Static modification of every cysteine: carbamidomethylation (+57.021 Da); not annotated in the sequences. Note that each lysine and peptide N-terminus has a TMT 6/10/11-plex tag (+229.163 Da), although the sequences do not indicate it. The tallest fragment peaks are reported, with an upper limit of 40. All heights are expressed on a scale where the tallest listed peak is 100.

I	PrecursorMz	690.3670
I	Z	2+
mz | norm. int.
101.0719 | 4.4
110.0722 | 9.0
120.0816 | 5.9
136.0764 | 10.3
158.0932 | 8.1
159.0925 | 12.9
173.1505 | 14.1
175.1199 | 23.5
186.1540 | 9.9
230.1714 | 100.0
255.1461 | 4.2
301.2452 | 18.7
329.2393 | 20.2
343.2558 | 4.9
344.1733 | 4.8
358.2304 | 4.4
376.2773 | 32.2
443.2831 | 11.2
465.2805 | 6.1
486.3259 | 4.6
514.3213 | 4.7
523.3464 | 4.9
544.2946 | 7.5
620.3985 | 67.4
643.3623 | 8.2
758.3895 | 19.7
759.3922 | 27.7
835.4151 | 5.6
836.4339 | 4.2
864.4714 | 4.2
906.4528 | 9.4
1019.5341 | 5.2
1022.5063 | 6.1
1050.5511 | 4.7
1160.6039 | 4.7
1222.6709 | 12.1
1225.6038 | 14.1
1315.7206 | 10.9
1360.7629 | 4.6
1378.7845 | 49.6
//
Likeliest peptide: QGEYQALWR
Certainty: 0.99
Elemental formula: C60[13C]4H95N16[15N]O17
Matched intensity: 35%
Bond coverage: 6 of 8
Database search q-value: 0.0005
Protein match: Beta protein (H16_A0011, Q0KFQ8)
Organism: Cupriavidus necator
Order not fixed by the main ion series: G2-E3, Y4-Q5
Annotation: {"101.0719": "Q immonium", "136.0764": "Y immonium", "158.0932": "y1-NH3", "159.0925": "W immonium", "175.1199": "y1", "230.1714": "intact tag", "344.1733": "y2-NH3", "358.2304": "b1", "544.2946": "b3", "835.4151": "b5", "836.4339": "y6", "906.4528": "b6", "1019.5341": "b7", "1022.5063": "y8"}

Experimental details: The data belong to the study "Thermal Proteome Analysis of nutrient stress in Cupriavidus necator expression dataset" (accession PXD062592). Sample: Cupriavidus necator H16. Sample conditions: strain: H16; material: cells. Protein digestion was performed with trypsin. Run on Q Exactive. The software merged each recognised isotope cluster into one peak at charge 1.